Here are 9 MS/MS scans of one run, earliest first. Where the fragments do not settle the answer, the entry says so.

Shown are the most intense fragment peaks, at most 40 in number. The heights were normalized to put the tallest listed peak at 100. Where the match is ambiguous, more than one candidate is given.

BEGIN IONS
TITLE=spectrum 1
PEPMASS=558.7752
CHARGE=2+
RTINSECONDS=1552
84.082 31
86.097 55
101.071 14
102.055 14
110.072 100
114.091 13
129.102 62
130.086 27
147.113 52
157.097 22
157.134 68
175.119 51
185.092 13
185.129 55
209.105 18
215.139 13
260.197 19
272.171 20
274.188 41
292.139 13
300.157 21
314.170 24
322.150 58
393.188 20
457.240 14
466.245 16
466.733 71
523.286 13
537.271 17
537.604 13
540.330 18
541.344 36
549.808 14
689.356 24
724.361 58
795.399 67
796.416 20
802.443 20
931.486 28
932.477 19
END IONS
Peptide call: (+26)-SAHAGTYEVR
Est. probability: 85%
Mass error: -0.1 ppm; Neutral mass: 1115.536 Da
Fragment assignments: 110.072 [immonium H], 466.733 [y8^2+], 795.399 [y7], 724.361 [y6], 322.150 [b3], 175.119 [y1], 274.188 [y2], 157.097 [a2], 393.188 [b4], 209.105 [AH internal], 102.055 [immonium E], 185.092 [b2]

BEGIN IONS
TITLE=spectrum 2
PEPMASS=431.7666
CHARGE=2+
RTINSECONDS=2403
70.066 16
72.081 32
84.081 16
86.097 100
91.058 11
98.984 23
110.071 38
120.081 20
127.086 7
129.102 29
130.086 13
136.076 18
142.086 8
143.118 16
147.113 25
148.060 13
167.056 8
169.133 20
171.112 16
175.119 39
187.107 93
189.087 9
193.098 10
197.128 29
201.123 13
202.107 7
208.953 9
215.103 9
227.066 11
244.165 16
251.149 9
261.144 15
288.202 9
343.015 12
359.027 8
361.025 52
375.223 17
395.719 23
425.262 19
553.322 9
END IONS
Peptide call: (+26)-LGLQHLR
Est. probability: 60%
Neutral mass: 861.519 Da
Fragment assignments: 86.097 [immonium L/I], 175.119 [y1], 110.071 [immonium H], 197.128 [b2], 169.133 [a2], 425.262 [y3], 553.322 [y4], 288.202 [y2]

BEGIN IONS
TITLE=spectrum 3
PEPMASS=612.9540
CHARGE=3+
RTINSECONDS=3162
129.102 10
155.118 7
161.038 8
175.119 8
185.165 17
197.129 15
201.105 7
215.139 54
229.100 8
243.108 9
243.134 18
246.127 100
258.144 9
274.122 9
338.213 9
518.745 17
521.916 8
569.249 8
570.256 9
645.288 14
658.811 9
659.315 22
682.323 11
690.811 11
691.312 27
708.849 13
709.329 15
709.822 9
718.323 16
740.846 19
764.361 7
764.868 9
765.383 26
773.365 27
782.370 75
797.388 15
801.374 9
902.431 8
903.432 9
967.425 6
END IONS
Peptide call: C(cam)IPALDSLKPANEDQK with a calcium ion in place of two protons (+37.947 Da) (unlocalised)
Est. probability: 40%
Neutral mass: 1835.840 Da
Fragment assignments: 246.127 [a2], 782.370 [y14^2+], 773.365 [y14-H2O^2+], 518.745 [b9^2+], 129.102 [y1-H2O], 258.144 [y2-NH3], 274.122 [b2], 801.374 [y7], 521.916 [y14^3+]

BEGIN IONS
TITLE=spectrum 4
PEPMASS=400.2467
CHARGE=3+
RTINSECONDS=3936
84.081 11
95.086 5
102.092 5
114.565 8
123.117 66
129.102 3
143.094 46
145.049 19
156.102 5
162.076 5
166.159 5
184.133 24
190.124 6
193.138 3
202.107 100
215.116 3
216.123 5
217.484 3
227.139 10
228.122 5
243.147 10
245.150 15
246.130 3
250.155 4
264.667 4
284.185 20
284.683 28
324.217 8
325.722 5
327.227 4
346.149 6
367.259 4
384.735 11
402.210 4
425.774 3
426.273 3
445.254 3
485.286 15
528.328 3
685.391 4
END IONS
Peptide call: unidentified
Neutral mass: 1197.718 Da

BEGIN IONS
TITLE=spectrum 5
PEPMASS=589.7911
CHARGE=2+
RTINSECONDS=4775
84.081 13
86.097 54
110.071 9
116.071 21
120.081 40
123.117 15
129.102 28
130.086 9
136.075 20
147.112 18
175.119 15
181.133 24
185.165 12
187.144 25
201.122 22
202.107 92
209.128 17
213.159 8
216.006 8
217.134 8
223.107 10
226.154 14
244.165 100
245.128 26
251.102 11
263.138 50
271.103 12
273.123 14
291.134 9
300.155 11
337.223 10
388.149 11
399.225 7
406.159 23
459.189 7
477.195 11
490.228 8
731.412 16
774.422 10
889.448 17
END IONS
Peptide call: (ac)-TFDAIVMDPK
Est. probability: 90%
Mass error: -1.1 ppm; Neutral mass: 1177.568 Da
Fragment assignments: 244.165 [y2], 86.097 [immonium L/I], 263.138 [a2], 120.081 [immonium F], 129.102 [y1-H2O], 406.159 [b3], 116.071 [a1], 147.112 [y1], 273.123 [b2-H2O], 226.154 [y2-H2O], 84.081 [immonium K-NH3], 185.165 [IV-CO internal], 300.155 [DAI internal], 388.149 [b3-H2O], 477.195 [b4], 130.086 [y1-NH3], 291.134 [b2], 213.159 [IV internal], 490.228 [y4], 399.225 [DAIV internal], 459.189 [b4-H2O]

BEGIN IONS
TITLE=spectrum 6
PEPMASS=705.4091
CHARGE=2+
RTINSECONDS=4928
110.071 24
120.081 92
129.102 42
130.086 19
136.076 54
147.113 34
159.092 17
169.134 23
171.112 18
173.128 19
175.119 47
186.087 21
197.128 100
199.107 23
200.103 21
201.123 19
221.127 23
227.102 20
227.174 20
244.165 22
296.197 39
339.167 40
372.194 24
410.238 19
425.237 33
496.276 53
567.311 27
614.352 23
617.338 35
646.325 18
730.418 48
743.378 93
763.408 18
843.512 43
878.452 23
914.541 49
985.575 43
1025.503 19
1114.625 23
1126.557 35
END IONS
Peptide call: (+26)-LGVEAALINTNLR
Est. probability: 90%
Mass error: -0.1 ppm; Neutral mass: 1408.804 Da
Fragment assignments: 197.128 [b2], 496.276 [b5], 914.541 [y8], 730.418 [y6], 175.119 [y1], 985.575 [y9], 843.512 [y7], 296.197 [b3], 617.338 [y5], 425.237 [b4], 567.311 [b6], 169.134 [a2], 1114.625 [y10], 227.174 [LI internal]

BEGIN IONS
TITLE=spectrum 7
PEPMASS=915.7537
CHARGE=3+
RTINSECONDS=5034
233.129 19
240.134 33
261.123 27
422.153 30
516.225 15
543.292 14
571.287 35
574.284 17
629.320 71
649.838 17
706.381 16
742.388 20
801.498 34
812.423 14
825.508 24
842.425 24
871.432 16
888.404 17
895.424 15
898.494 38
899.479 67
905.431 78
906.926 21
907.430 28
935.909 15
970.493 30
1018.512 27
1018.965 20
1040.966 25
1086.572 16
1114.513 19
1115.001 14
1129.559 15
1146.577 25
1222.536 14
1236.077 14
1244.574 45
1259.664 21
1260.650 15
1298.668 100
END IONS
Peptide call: EKPYFPIPEDC(cam)TFIQNVPLEDR plus a calcium ion in place of two protons (+37.947 Da), site not determined
Est. probability: 40%
Neutral mass: 2744.239 Da
Fragment assignments: 629.320 [y5], 1244.574 [y20^2+], 240.134 [b2-H2O], 970.493 [y8], 1040.966 [y17^2+], 842.425 [y7], 1114.513 [y18^2+], 888.404 [b14^2+], 935.909 [y15^2+]

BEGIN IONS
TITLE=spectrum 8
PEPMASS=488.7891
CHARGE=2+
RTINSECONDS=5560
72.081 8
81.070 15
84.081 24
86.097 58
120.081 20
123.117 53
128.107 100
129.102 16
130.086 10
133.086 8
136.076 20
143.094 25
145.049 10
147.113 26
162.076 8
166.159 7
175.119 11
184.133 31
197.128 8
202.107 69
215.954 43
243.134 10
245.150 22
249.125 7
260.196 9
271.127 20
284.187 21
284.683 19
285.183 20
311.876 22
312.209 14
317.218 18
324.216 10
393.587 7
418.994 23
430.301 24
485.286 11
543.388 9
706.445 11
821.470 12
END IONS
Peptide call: (ac)-LDYILGLK
Est. probability: 85%
Mass error: -0.4 ppm; Neutral mass: 975.564 Da
Fragment assignments: 128.107 [a1], 86.097 [immonium L/I], 147.113 [y1], 84.081 [immonium K-NH3], 430.301 [y4], 136.076 [immonium Y], 271.127 [b2], 317.218 [y3], 129.102 [y1-H2O], 821.470 [y7], 706.445 [y6], 130.086 [y1-NH3], 243.134 [a2], 260.196 [y2], 543.388 [y5]

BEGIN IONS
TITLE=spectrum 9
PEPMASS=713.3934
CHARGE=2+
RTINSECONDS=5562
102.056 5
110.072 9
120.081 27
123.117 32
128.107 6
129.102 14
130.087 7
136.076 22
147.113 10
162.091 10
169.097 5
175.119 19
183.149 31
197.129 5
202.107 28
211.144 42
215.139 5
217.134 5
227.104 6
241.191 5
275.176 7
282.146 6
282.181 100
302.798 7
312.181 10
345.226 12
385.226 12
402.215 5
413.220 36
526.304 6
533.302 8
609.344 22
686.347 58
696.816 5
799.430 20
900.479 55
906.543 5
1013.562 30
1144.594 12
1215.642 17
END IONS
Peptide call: (+26)-LAAMLTLPEDVAR
Est. probability: 90%
Mass error: +1.8 ppm; Neutral mass: 1424.772 Da
Fragment assignments: 282.181 [b3], 686.347 [y6], 900.479 [y8], 211.144 [b2], 413.220 [b4], 183.149 [a2], 1013.562 [y9], 609.344 [b6-H2O], 799.430 [y7], 175.119 [y1], 1215.642 [y11], 1144.594 [y10], 385.226 [a4], 345.226 [y3], 227.104 [PE internal], 526.304 [b5], 215.139 [LT internal], 102.056 [immonium E], 197.129 [LT-H2O internal]

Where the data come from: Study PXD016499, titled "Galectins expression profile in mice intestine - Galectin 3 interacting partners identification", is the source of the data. The biological source of the sample is Mus musculus. Sample details: strain: C57BL/6; material: jejunum enterocytes. Digestion of the proteins employed trypsin. The spectra were recorded with HCD fragmentation.